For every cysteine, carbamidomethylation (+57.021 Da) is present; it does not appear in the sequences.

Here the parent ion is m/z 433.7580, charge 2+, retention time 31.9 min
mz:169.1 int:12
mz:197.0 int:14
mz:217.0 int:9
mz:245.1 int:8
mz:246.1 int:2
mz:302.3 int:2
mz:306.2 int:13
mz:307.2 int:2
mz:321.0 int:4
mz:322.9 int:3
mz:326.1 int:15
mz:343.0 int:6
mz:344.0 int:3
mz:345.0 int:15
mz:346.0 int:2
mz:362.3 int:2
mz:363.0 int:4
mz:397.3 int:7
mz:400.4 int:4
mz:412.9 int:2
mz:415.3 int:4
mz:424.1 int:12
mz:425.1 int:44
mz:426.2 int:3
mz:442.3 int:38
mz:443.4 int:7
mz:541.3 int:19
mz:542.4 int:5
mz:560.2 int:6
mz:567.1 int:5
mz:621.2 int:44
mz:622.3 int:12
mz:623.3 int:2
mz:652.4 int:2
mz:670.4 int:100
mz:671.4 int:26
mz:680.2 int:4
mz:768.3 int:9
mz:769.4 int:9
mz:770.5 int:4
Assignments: 169.1 is a2; 197.0 is b2; 326.1 is b3; 345.0 is y3; 442.3 is y4; 443.4 is y4 13C; 541.3 is y5; 542.4 is y5 13C; 621.2 is b6; 622.3 is b6 13C; 652.4 is y6-H2O; 670.4 is y6; 671.4 is y6 13C; 769.4 is y7; 770.5 is y7 13C
Assignment: PVEVPVAR, secure
Modifications: none; Molecular formula: C39H67N11O11; Theoretical neutral mass: 865.5022 Da; Explained intensity: 66%; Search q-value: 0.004; Protein match: NFATC2-interacting protein (Nfatc2ip, O09130); Termini: one end was not made by the enzyme; Order taken from the database: A7-R8

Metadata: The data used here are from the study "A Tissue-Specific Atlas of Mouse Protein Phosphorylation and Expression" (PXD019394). Sampled organism(s): Mus musculus. Experimental condition: run type: fraction series; material: testis; extract: phosphopeptides, SCX-IMAC enrichment; fraction: 6. Peptides were produced with trypsin as the protease. Measured on LTQ Orbitrap (CID). Fragments were measured at unit resolution, so match them within 0.5 m/z.